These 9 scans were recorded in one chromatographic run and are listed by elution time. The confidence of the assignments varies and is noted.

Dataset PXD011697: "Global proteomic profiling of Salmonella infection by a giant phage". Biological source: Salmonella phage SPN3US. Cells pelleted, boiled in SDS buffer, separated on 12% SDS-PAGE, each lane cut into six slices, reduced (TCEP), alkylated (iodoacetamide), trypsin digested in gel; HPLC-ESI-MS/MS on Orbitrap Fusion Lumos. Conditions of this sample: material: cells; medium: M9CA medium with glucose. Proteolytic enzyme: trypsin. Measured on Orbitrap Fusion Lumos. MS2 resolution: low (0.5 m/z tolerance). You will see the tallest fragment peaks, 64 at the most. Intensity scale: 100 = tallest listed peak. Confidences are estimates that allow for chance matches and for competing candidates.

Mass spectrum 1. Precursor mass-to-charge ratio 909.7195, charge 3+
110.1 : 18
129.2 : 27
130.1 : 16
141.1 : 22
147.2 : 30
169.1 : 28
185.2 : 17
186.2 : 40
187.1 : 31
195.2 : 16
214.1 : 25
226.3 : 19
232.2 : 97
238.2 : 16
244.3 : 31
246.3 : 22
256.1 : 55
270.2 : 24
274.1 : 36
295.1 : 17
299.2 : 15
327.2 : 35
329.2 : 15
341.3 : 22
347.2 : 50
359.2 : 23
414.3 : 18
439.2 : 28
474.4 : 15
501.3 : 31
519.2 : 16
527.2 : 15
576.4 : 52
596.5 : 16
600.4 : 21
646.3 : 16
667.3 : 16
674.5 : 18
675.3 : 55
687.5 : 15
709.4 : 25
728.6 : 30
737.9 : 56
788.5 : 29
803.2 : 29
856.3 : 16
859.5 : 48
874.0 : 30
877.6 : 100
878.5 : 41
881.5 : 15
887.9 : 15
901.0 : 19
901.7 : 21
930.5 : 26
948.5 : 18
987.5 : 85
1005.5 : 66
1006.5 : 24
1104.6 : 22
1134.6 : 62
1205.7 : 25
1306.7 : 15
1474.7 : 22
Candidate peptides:
- NVGSFDNNDDNVGSGMVGAPAC[Carbamidomethyl]GDVMK (prob. 0.90)
Mods: carbamidomethylation on C22 | Elemental formula: C109H171N33O43S3 | Stretches of unproven order: N1-V2, G3-M16, P20-A21, C22-M26
Peaks accounted for: y1-H2O at 129.2, y1 at 147.2, a2 at 186.2, b2 at 214.1, b4-NH3 at 341.3, y3-H2O at 359.2, y8²⁺ at 439.2, y4-H2O at 474.4, y6 at 709.4, b15-H2O²⁺ at 737.9, y8 at 877.6, y8 iso1 at 878.5, b18-H2O²⁺ at 881.5, y9-H2O at 930.5, y9 at 948.5, y10 at 1005.5, y10 iso1 at 1006.5, y11 at 1104.6, b15-H2O at 1474.7

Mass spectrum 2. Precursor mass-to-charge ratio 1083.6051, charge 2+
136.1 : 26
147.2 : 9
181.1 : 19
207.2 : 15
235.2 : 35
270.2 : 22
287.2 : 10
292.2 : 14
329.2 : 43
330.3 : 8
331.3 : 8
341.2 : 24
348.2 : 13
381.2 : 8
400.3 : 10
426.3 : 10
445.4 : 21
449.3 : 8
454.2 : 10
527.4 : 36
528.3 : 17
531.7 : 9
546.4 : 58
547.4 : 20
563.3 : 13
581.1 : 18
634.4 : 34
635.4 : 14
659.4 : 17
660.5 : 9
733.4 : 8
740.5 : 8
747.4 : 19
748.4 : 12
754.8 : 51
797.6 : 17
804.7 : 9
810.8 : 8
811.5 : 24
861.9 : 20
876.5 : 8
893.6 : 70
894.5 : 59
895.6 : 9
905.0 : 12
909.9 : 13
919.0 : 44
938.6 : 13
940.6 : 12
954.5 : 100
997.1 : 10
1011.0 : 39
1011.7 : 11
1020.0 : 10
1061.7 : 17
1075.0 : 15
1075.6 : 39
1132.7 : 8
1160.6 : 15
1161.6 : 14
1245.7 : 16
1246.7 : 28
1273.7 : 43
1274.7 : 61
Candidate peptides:
- RGDYLGATVQVIPHITNAIK (prob. 0.99)
Mods: none | Elemental formula: C97H160N28O28 | Stretches of unproven order: R1-D3, Y4-A7, T8-Q10, P13-H14, A18-I19
Peaks accounted for: immonium Y at 136.1, y1 at 147.2, b3 at 329.2, y3 at 331.3, y4 at 445.4, y5 at 546.4, y5 iso1 at 547.4, b11²⁺ at 581.1, a6 at 634.4, y6 at 659.4, y6 iso1 at 660.5, b7 at 733.4, y8-NH3 at 876.5, y8 at 893.6, b10 at 1061.7, a11 at 1132.7, b11 at 1160.6, b11 iso1 at 1161.6, b12 at 1273.7

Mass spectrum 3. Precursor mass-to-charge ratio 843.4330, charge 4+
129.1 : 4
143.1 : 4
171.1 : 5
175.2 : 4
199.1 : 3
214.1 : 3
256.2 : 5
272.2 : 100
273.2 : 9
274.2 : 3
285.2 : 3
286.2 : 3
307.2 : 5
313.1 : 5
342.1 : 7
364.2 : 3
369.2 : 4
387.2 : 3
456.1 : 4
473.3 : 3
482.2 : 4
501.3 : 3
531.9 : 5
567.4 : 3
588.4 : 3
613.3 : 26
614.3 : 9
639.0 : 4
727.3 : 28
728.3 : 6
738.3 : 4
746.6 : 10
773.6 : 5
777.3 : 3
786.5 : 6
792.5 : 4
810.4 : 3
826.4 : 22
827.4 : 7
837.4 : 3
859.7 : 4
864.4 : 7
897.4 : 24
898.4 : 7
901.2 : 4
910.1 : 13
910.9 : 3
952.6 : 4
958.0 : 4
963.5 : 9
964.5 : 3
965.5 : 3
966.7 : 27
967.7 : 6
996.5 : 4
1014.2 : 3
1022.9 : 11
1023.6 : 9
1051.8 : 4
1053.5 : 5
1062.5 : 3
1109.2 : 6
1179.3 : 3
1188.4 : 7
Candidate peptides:
- TADGKDYLVVATTRPETILGDTGVAVNPEDPR (prob. 0.50)
- TADGKDYLVVATTRPETLLGDTGVAVNPEDPR (prob. 0.50)
Mass alone cannot separate the I and L versions.
Peaks accounted for under the best match: y1 at 175.2, y2 at 272.2, y5²⁺ at 307.2, y6²⁺ at 364.2, y3-H2O at 369.2, y3 at 387.2, b5 at 473.3, b9²⁺ at 482.2, b6 at 588.4, y5 at 613.3, y5 iso1 at 614.3, y6 at 727.3, y6 iso1 at 728.3, b14²⁺ at 746.6, y7 at 826.4, b8 at 864.4, y8 at 897.4, y8 iso1 at 898.4, b17²⁺ at 910.1, b9 at 963.5, b9 iso1 at 964.5, b18²⁺ at 966.7, y9 at 996.5, b19²⁺ or y29-H2O³⁺ at 1022.9, y10 at 1053.5, b10 at 1062.5, b21²⁺ at 1109.2

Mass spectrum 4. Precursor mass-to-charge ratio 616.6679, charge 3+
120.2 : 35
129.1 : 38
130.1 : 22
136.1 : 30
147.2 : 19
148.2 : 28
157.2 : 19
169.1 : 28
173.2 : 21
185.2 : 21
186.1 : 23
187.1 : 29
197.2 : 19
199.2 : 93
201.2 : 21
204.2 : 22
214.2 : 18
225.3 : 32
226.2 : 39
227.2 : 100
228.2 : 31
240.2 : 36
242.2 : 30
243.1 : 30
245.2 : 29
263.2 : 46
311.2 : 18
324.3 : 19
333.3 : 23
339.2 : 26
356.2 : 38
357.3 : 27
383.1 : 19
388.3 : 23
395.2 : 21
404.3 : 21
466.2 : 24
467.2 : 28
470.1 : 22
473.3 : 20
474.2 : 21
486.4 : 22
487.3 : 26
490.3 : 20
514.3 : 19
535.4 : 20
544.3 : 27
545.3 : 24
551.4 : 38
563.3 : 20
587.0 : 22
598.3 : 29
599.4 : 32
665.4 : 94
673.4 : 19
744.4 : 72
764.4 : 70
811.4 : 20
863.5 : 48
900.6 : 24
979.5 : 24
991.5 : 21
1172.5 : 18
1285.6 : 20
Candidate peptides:
- LIEYPGALQVVNFAEGK (prob. 0.99)
Mods: none | Elemental formula: C86H134N20O25 | Stretches of unproven order: Y4-G6
Peaks accounted for: immonium F at 120.2, y1-H2O at 129.1, immonium Y at 136.1, y1 at 147.2, y2-H2O at 186.1, y2-NH3 at 187.1, a2 at 199.2, y2 at 204.2, b2 at 227.2, y3 at 333.3, b3 at 356.2, y4 at 404.3, y9-H2O²⁺ at 487.3, y5 at 551.4, b5-H2O at 598.3, y6 at 665.4, b6 at 673.4, b7 at 744.4, y7 at 764.4, y15²⁺ at 811.4, y8 at 863.5, y9 at 991.5

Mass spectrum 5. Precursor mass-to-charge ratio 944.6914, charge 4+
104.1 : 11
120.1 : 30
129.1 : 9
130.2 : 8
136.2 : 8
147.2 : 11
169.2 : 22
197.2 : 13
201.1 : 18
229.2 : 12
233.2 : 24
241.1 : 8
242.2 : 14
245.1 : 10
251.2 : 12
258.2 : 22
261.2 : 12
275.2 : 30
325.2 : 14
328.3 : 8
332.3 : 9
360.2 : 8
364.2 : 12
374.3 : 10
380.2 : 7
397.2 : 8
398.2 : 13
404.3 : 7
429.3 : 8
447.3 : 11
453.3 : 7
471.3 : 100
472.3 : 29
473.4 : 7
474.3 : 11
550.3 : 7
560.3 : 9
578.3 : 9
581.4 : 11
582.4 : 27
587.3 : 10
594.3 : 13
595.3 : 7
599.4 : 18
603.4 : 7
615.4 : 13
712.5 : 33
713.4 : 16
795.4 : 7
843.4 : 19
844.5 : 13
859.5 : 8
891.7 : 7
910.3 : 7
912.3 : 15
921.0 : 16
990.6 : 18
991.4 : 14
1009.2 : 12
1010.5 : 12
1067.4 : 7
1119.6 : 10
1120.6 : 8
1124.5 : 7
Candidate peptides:
- YSM[Oxidation]PVPMMNIINGGEHADNNVDIQEFMIQPVGAK (prob. 0.60)
- YSMPVPM[Oxidation]MNIINGGEHADNNVDIQEFMIQPVGAK (prob. 0.15)
- YSMPVPMM[Oxidation]NIINGGEHADNNVDIQEFMIQPVGAK (prob. 0.15)
The peaks do not settle the modification site.
Peaks accounted for under the best match: immonium M at 104.1, immonium F at 120.1, y1-H2O at 129.1, y1 at 147.2, y2-NH3 at 201.1, b2 at 251.2, y3-NH3 at 258.2, y3 at 275.2, y4 at 374.3, b3-H2O at 380.2, b3 at 398.2, y5-H2O at 453.3, y5 at 471.3, y5 iso1 at 472.3, y6-H2O at 581.4, y6-NH3 at 582.4, b5 at 594.3, b5 iso1 at 595.3, y6 at 599.4, y7 at 712.5, y7 iso1 at 713.4, y8 at 843.4, y8 iso1 at 844.5, b17-H2O²⁺ at 921.0, y9 at 990.6, y9 iso1 at 991.4, b9 at 1067.4, y10 at 1119.6, y10 iso1 at 1120.6

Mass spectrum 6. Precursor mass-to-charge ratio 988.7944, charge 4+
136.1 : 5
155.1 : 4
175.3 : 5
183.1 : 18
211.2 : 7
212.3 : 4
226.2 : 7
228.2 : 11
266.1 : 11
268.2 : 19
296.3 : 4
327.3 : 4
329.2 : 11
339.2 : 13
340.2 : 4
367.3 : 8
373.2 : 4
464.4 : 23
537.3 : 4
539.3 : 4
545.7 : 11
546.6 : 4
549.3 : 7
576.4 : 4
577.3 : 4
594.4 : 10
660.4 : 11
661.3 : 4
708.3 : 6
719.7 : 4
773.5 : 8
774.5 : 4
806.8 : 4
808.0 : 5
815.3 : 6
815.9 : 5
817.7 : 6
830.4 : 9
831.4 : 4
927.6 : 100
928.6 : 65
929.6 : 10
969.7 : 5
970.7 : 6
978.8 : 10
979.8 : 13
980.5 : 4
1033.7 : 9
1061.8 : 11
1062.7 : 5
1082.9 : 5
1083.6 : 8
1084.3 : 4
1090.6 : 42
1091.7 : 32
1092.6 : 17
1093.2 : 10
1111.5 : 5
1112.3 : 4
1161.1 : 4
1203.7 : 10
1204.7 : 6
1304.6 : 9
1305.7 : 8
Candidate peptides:
- LNTPPAPYGSGELIVHPITPQPIGVVTIYPGISAEVVR (prob. 0.90)
Mods: none | Elemental formula: C183H291N45O52 | Stretches of unproven order: L1-N2, P4-A6, P7-Y8, G9-T19, P20-V26, S33-E35
Peaks accounted for: immonium Y at 136.1, y1 at 175.3, b2 at 228.2, b3 at 329.2, y3 at 373.2, y9²⁺ at 464.4, y10²⁺ at 545.7, b6-H2O at 576.4, b6 at 594.4, y6 at 660.4, y6 iso1 at 661.3, y7 at 773.5, y7 iso1 at 774.5, y8 at 830.4, y8 iso1 at 831.4, y9 at 927.6, y9 iso1 at 928.6, b19²⁺ at 979.8, b10-H2O at 980.5, y30³⁺ at 1033.7, y10 at 1090.6, y10 iso1 at 1091.7, y11 at 1203.7, y11 iso1 at 1204.7, y12 at 1304.6, y12 iso1 at 1305.7

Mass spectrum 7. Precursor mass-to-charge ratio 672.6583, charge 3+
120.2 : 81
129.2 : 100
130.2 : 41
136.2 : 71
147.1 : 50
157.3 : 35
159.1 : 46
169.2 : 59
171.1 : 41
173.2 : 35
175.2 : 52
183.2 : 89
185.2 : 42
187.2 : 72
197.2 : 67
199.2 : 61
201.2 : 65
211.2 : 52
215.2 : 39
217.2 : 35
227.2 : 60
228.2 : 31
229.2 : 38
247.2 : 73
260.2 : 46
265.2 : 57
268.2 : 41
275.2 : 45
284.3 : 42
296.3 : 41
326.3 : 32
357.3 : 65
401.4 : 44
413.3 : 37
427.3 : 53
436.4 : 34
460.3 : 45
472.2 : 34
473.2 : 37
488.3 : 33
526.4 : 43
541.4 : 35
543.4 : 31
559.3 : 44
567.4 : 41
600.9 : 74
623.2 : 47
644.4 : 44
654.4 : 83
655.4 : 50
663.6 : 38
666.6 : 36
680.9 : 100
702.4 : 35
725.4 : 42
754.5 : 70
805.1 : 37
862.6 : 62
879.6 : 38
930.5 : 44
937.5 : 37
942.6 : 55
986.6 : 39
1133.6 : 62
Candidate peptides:
- EYDTFC[Carbamidomethyl]GAIEKIEAELK (prob. 0.99)
Mods: carbamidomethylation on C6 | Elemental formula: C89H138N20O31S | Stretches of unproven order: E1-Y2, G7-K11, I12-E13, A14-E15
Peaks accounted for: immonium F at 120.2, immonium Y at 136.2, y1 at 147.1, y2 at 260.2, a2 at 265.2, y4 at 460.3, y11²⁺ at 600.9, y12²⁺ at 680.9, y6 at 702.4, y13²⁺ at 754.5, y14²⁺ at 805.1, y15²⁺ at 862.6

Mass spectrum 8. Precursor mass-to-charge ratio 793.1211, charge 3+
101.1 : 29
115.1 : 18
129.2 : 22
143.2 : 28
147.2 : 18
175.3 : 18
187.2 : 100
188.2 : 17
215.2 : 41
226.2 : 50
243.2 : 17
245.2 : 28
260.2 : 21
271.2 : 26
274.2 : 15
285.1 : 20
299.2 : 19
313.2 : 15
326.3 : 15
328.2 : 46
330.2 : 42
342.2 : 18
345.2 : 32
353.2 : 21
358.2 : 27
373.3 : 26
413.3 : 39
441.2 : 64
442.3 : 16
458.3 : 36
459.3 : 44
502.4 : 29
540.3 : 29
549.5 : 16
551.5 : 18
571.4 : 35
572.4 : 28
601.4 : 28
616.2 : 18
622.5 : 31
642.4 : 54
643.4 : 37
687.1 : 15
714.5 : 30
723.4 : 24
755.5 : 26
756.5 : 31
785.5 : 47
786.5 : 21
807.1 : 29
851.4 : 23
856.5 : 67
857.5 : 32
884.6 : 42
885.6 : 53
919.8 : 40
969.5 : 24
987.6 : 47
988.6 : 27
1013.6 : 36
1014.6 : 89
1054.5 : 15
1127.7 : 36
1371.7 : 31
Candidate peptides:
- AAQGIVPKPLDATQMAALVELLK (prob. 0.99)
Mods: none | Elemental formula: C107H185N27O31S | Stretches of unproven order: P7-K8, P9-Q14
Peaks accounted for: a2 at 115.1, y1-H2O at 129.2, b2 at 143.2, y1 at 147.2, y3²⁺ at 187.2, y2-NH3 or a3 at 243.2, y2 at 260.2, b3 at 271.2, b4 at 328.2, y3 at 373.3, b5 at 441.2, b5 iso1 at 442.3, y4 at 502.4, b6 at 540.3, y5 at 601.4, y6 at 714.5, y7 at 785.5, y7 iso1 at 786.5, y15²⁺ at 807.1, y8 at 856.5, y8 iso1 at 857.5, y17²⁺ at 919.8, y18²⁺ or y9-H2O at 969.5, y9 at 987.6, y9 iso1 at 988.6, y20²⁺ at 1054.5

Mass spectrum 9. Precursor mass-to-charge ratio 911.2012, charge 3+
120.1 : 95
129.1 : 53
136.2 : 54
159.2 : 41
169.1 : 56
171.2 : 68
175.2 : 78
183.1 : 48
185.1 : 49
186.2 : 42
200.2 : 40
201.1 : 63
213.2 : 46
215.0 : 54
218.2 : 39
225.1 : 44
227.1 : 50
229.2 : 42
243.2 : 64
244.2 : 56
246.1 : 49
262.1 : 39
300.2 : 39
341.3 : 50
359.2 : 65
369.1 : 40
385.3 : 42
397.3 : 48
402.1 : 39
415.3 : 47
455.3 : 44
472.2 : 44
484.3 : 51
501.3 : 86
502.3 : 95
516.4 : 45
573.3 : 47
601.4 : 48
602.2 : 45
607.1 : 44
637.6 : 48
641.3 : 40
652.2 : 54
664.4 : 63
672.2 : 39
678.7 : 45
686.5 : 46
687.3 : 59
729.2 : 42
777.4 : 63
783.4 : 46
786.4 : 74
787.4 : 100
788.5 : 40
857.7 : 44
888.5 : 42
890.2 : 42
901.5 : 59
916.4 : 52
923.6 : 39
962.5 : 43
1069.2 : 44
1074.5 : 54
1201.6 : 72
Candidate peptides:
- LLNSHVLIVGLGGLGSPAALYLAGAGIGK (prob. 0.90)
Mods: none | Elemental formula: C126H211N33O34 | Stretches of unproven order: N3-V6, I8-L11, G12-S16, P17-A19, L20-Y21, G24-K29
Peaks accounted for: y1-H2O at 129.1, immonium Y at 136.2, b2 at 227.1, y6 at 502.3, y7 at 573.3, b6 at 664.4, y8 at 686.5, b7 at 777.4, y18²⁺ at 787.4, y10 at 962.5, y13 at 1201.6